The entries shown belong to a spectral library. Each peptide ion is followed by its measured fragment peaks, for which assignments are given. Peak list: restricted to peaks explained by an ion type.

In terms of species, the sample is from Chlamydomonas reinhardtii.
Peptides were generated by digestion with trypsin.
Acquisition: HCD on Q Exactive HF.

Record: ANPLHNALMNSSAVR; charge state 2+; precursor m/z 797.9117
1) 110.07	1000 = immonium H
2) 158.09	180 = a2
3) 169.06	131 = b2-NH3
4) 175.12	755 = y1
5) 183.15	213 = internal PL-CO
6) 186.09	398 = b2
7) 211.14	135 = internal PL
8) 255.15	91 = a3
9) 257.16	135 = y2-NH3
10) 283.14	249 = b3
11) 877.45	146 = y8
12) 1062.54	485 = y10
13) 1199.60	240 = y11
Certainty: 0.99